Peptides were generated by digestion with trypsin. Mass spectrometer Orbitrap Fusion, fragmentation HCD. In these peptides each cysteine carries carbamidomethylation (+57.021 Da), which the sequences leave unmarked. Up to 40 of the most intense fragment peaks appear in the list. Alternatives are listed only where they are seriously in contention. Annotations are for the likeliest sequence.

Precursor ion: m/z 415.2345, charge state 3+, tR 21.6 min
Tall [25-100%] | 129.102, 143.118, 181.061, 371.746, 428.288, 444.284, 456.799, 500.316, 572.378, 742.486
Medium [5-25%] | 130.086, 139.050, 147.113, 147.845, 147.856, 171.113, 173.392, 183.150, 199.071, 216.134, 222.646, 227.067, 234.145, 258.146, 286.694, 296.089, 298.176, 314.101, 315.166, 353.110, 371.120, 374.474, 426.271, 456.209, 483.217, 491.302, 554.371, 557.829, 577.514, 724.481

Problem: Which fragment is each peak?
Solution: 371.75 is y7^2, 444.28 is y4, 500.32 is y10^2, 742.49 is y7, 456.80 is y9^2, 129.10 is y1-18, 572.38 is y5, 143.12 is int GI-28, 428.29 is y8^2, 234.15 is y2, 227.07 is b2-18, 557.83 is y11^2, 371.12 is b4-18, 130.09 is y1-17, 315.17 is int SGIG, 147.11 is y1, 554.37 is y5-18, 314.10 is b3-18, 724.48 is y7-18, 216.13 is y2-18, 171.11 is int GI, 298.18 is int PIS, 426.27 is y4-18, 286.69 is y5^2, 222.65 is y4^2, 258.15 is int SGI

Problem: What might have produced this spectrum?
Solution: {"EDSGIGIKPISK": 0.99}

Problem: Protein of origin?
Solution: Isocitrate dehydrogenase [NADP] (icd2, A0A0D8FUQ2), residues 176 to 187.

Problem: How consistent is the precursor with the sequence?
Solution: Calculated m/z: 415.2346; error: -0.2 ppm.

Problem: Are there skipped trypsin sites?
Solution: No site was missed.

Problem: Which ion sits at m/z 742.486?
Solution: m/z 742.486 corresponds to y7, i.e. the last 7 residues (GIKPISK), charge 1+.